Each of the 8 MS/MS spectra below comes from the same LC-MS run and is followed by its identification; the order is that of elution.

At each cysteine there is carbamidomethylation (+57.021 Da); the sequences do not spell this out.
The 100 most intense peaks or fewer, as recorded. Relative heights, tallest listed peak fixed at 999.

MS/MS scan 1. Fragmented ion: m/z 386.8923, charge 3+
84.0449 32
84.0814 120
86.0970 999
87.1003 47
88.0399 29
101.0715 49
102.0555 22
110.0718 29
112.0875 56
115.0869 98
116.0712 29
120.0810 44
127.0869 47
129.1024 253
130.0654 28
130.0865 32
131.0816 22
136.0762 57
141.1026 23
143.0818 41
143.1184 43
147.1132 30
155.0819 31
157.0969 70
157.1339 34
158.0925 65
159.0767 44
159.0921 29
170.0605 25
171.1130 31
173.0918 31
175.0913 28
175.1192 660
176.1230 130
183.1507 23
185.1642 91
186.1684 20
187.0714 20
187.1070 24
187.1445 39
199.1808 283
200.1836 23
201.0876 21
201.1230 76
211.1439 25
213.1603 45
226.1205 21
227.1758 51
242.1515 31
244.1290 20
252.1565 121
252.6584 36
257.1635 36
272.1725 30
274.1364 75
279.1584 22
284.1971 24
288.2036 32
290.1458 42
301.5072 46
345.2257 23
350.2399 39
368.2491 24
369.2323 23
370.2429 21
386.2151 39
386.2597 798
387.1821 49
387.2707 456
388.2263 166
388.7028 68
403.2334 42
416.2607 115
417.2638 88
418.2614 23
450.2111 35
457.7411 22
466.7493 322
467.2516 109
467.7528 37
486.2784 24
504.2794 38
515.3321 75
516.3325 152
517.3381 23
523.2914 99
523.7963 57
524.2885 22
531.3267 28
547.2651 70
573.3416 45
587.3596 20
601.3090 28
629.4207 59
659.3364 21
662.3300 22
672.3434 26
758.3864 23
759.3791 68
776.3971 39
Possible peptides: {"LLGVSADTARR": 0.99}
Formula: C48H87N17O16
Error: +2.9 ppm
Explained intensity: 51%
Backbone bonds with an ion: 6 of 10
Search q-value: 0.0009
Assignments:
175.12: y1
252.16: y4++
776.40: y7
388.70: y7++
466.75: y9++
523.29: y10++
227.18: b2
284.20: b3
158.09: y1-NH3
486.28: y4-NH3
601.31: y5-NH3
672.34: y6-NH3
758.39: y7-H2O
759.38: y7-NH3
457.74: y9-H2O++
199.18: a2
129.10: GV-CO internal
131.08: SA-CO internal
143.12: LG-CO internal
155.08: TA-H2O internal
157.10: GV internal
159.08: SA internal
171.11: LG internal
173.09: TA internal
187.07: AD internal
187.11: VS internal
226.12: GVS-H2O internal
244.13: GVS internal
86.10: imm(L/I)
88.04: imm(D)
112.09: imm(R-NH3)
87.10: imm(L/I) 13C
176.12: y1 13C
200.18: a2 13C
252.66: y4++ 13C
467.25: y9++ 13C
467.75: y9++ 13C2
523.80: y10++ 13C

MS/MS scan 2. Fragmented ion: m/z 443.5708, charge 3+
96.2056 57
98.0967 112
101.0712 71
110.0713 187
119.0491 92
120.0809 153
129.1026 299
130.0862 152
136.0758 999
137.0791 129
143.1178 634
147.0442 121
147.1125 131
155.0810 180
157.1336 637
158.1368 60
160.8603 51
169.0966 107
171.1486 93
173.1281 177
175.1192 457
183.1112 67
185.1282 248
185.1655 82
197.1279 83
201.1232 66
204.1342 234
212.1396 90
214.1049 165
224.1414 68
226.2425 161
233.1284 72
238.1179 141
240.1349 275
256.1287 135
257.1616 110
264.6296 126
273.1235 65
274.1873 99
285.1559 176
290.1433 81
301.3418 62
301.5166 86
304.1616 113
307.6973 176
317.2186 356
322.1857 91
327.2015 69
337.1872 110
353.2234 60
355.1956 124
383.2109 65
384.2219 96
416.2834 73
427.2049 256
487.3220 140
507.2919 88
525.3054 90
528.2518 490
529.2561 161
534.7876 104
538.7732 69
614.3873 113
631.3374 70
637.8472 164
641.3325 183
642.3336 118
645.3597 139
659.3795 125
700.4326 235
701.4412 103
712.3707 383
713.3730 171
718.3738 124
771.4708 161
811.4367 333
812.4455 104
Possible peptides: {"YPGTVVAITHDR": 0.99}
Formula: C59H93N17O18
Error: +1.6 ppm
Explained intensity: 39%
Backbone bonds with an ion: 8 of 11
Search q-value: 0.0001
Assignments:
175.12: y1
290.14: y2
427.20: y3
214.10: y3++
528.25: y4
264.63: y4++
641.33: y5
712.37: y6
811.44: y7
534.79: y10++
273.12: y2-NH3
233.13: a2
238.12: PGT-H2O internal
256.13: PGT internal
355.20: PGTV internal
110.07: imm(H)
136.08: imm(Y)
137.08: imm(Y) 13C
529.26: y4 13C
642.33: y5 13C
713.37: y6 13C
812.45: y7 13C

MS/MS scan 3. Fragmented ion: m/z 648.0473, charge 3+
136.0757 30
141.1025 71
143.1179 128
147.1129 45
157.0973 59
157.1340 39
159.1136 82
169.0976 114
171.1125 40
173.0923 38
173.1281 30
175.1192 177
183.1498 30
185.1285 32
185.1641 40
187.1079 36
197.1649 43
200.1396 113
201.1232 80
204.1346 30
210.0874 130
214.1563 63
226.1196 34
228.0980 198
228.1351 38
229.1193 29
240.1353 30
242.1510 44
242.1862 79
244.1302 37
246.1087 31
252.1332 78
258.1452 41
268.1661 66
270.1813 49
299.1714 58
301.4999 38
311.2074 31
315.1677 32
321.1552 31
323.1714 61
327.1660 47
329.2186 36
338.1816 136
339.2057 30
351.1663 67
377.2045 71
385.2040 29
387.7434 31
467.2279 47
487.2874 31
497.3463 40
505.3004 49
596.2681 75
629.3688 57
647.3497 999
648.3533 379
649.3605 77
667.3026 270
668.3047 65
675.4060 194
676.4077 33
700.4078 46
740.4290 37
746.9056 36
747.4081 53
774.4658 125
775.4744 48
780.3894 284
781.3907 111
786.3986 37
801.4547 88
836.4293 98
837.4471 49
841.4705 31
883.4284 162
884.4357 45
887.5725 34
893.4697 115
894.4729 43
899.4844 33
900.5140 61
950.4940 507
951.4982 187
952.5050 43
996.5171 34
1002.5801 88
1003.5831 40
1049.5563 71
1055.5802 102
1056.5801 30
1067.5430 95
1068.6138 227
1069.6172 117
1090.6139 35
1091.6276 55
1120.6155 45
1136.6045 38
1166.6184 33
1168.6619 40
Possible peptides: {"GVLKVNETVDIVGIKTEK": 0.99}
Formula: C86H152N22O28
Error: +2.8 ppm
Explained intensity: 15%
Backbone bonds with an ion: 12 of 17
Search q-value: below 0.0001
Assignments:
147.11: y1
377.20: y3
505.30: y4
675.41: y6
774.47: y7
387.74: y7++
887.57: y8
1002.58: y9
157.10: b2
270.18: b3
497.35: b5
740.43: b7
841.47: b8
1055.58: b10
1168.66: b11
258.15: y2-H2O
487.29: y4-H2O
242.19: a3
676.41: y6 13C
775.47: y7 13C
1003.58: y9 13C
1056.58: b10 13C

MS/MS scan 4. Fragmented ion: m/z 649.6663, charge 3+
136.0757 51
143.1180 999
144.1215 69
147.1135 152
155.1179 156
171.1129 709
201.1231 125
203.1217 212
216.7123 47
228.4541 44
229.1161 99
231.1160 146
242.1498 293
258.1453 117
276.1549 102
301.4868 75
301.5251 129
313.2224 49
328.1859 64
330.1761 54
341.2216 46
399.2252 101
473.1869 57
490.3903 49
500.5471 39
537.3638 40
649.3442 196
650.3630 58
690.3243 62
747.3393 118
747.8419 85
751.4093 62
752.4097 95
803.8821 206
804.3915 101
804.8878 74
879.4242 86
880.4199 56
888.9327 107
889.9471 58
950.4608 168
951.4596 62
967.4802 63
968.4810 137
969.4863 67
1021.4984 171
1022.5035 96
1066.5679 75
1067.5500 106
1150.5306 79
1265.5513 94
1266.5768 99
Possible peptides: {"AVAVLDLDEAACKDTVEK": 0.85, "AVAVIDLDEAACKDTVEK": 0.15}
Formula: C82H139N21O31S
Error: +5.3 ppm
Explained intensity: 65%
Backbone bonds with an ion: 11 of 17
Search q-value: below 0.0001
Assignments for the first candidate:
147.11: y1
276.15: y2
879.42: y7
950.46: y8
1021.50: y9
1150.53: y10
1265.55: y11
747.34: y13++
803.88: y14++
888.93: y16++
171.11: b2
242.15: b3
341.22: b4
258.15: y2-H2O
143.12: a2
313.22: a4
201.12: TV internal
229.12: LD internal
328.19: VLD internal
399.23: AVLD internal
473.19: DLDE internal
144.12: a2 13C
747.84: y13++ 13C
880.42: y7 13C
951.46: y8 13C
1022.50: y9 13C

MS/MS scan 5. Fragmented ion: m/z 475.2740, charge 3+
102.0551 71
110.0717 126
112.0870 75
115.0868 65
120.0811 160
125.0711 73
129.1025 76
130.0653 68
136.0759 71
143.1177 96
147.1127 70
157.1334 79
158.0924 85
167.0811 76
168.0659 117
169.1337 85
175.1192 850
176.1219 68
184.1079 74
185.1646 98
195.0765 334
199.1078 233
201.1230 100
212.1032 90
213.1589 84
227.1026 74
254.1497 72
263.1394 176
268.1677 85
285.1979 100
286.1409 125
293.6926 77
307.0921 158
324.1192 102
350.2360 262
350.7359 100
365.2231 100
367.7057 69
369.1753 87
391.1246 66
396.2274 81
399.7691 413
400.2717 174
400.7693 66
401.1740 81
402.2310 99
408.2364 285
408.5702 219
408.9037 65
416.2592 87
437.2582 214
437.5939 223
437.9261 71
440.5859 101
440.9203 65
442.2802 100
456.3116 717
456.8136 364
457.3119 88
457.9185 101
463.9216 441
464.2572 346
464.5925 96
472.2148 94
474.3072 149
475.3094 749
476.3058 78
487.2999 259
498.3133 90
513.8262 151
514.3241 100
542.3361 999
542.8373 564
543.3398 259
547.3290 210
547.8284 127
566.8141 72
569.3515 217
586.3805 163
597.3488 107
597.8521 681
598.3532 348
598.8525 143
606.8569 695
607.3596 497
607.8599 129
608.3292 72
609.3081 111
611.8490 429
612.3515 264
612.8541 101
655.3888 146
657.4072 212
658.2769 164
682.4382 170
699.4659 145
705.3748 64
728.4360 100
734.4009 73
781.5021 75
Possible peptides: {"NPEGDIVLAALRR": 0.99}
Formula: C61H106N20O19
Error: +4.1 ppm
Explained intensity: 58%
Backbone bonds with an ion: 9 of 12
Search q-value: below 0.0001
Assignments:
175.12: y1
586.38: y5
293.69: y5++
699.47: y6
350.24: y6++
399.77: y7++
456.31: y8++
513.83: y9++
542.34: y10++
606.86: y11++
655.39: y12++
437.26: y12+++
212.10: b2
158.09: y1-NH3
498.31: y4-NH3
569.35: y5-NH3
682.44: y6-NH3
781.50: y7-NH3
597.85: y11-H2O++
195.08: b2-NH3
324.12: b3-NH3
184.11: a2
185.16: IV-CO internal
199.11: PE-CO internal
213.16: IV internal
227.10: PE internal
286.14: GDI internal
102.06: imm(E)
112.09: imm(R-NH3)
176.12: y1 13C
350.74: y6++ 13C
400.27: y7++ 13C
400.77: y7++ 13C2
437.59: y12+++ 13C
437.93: y12+++ 13C2
456.81: y8++ 13C
457.31: y8++ 13C2
514.32: y9++ 13C
542.84: y10++ 13C
543.34: y10++ 13C2
598.35: y11-H2O++ 13C
598.85: y11-H2O++ 13C2
607.36: y11++ 13C
607.86: y11++ 13C2

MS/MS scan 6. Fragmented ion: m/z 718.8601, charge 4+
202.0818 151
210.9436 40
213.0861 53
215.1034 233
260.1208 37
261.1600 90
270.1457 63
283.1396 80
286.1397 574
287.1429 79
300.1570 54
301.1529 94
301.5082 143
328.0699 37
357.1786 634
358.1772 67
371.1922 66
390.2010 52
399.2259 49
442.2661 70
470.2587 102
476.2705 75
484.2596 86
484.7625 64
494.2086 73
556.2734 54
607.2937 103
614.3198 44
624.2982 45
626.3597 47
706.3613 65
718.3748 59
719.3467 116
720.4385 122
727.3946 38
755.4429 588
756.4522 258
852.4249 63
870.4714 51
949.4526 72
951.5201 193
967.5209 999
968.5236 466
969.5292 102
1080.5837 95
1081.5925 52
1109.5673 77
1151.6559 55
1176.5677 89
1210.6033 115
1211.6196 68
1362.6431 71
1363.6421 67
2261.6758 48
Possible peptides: {"NSVTGTVEARPNNAVWGGLNEVLHSHN": 0.90}
Formula: C122H190N40O41
Error: +3.5 ppm
Explained intensity: 12%
Backbone bonds with an ion: 8 of 26
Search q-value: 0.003
Assignments:
494.21: y4
607.29: y5
706.36: y6
949.45: y8
1176.57: y11
1362.64: y12
202.08: b2
301.15: b3
283.14: b3-H2O
1363.64: y12 13C
Likely co-fragmented peptide: DVAALPDPVGEVVR (2+, m/z 718.89): b2 215.10, b3 286.14, b4 357.18, b5 470.26, y7 755.44, y8 870.47, y9 967.52

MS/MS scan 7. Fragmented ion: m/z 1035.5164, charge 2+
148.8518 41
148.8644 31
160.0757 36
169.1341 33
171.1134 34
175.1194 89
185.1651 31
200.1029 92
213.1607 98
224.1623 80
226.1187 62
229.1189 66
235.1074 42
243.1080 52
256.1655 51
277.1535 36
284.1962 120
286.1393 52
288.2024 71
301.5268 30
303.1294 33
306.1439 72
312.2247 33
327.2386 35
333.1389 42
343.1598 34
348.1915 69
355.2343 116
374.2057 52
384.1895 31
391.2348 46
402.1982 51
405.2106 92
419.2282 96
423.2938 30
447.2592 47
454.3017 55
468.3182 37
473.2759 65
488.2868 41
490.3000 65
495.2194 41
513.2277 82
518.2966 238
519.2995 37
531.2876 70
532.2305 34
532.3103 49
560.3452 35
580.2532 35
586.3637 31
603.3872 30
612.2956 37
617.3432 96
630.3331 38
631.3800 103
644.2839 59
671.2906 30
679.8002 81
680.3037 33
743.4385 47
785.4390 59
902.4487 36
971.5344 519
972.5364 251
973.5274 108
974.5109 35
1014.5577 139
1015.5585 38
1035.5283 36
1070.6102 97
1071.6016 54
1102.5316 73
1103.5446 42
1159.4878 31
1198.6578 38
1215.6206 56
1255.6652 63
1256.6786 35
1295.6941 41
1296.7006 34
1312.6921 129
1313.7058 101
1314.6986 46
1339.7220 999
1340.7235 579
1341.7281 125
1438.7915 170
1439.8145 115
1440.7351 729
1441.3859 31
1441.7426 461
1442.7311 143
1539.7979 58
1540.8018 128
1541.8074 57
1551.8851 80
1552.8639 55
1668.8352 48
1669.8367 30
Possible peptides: {"TSGGVEVPQIEAAVDEELAR": 0.90}
Formula: C87H144N24O34
Error: -4.6 ppm
Explained intensity: 21%
Backbone bonds with an ion: 9 of 19
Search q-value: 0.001
Assignments:
175.12: y1
488.29: y4
902.45: y8
1102.53: y10
1215.62: y11
1440.74: y13
1539.80: y14
1668.84: y15
303.13: b4
402.20: b5
384.19: b5-H2O
513.23: b6-H2O
612.30: b7-H2O
374.21: a5
1103.54: y10 13C
1441.74: y13 13C
1669.84: y15 13C
Likely co-fragmented peptide: VLAAYIVPVEGTAPTVAELR (2+, m/z 1035.09): b2 213.16, b3 284.20, y2 288.20, b4 355.23, b5 518.30, b6 631.38, y10 1014.56, y13 1339.72, y14 1438.79

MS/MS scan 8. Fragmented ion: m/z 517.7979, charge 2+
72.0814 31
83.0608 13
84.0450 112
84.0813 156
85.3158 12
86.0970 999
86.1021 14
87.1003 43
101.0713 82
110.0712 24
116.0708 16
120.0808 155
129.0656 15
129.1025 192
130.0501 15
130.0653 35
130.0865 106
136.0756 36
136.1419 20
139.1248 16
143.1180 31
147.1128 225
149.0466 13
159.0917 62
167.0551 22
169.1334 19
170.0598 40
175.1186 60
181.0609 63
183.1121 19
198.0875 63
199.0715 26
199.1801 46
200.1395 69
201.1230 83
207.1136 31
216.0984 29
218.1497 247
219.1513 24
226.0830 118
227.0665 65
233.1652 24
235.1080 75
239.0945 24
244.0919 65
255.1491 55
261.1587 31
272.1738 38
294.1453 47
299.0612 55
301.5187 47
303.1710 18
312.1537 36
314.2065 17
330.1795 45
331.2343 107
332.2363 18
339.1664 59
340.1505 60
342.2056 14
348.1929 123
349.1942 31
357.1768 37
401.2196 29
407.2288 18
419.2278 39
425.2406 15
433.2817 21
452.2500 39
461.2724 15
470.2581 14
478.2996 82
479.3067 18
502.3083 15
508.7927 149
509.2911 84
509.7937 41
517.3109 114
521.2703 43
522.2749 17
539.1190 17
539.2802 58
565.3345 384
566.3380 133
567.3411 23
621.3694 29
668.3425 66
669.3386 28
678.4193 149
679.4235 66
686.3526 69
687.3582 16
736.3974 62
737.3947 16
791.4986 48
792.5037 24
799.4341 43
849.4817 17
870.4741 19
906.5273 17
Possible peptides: {"QDLLSFLAK": 0.99}
Formula: C48H79N11O14
Error: +0.4 ppm
Explained intensity: 76%
Backbone bonds with an ion: 8 of 8
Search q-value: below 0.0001
Assignments:
147.11: y1
218.15: y2
331.23: y3
478.30: y4
565.33: y5
678.42: y6
791.50: y7
906.53: y8
244.09: b2
357.18: b3
470.26: b4
129.10: y1-H2O
130.09: y1-NH3
200.14: y2-H2O
201.12: y2-NH3
314.21: y3-NH3
461.27: y4-NH3
226.08: b2-H2O
227.07: b2-NH3
339.17: b3-H2O
340.15: b3-NH3
452.25: b4-H2O
539.28: b5-H2O
686.35: b6-H2O
799.43: b7-H2O
870.47: b8-H2O
101.07: a1
216.10: a2
508.79: parent-H2O++
207.11: SF-CO internal
233.17: FL-CO internal
235.11: SF internal
261.16: FL internal
330.18: LSF-H2O internal
348.19: LSF internal
419.23: SFLA internal
84.05: imm(Q-NH3)
84.08: imm(K-NH3)
86.10: imm(L/I)
120.08: imm(F)
87.10: imm(L/I) 13C
219.15: y2 13C
332.24: y3 13C
349.19: LSF internal 13C
479.31: y4 13C
509.29: parent-H2O++ 13C
509.79: parent-H2O++ 13C2
566.34: y5 13C
567.34: y5 13C2
679.42: y6 13C
687.36: b6-H2O 13C
792.50: y7 13C

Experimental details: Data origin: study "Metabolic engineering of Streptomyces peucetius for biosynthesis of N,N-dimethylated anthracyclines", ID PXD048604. The sample is from Streptomyces peucetius subsp. caesius. For digestion, trypsin was used. Acquired on Q Exactive HF with HCD.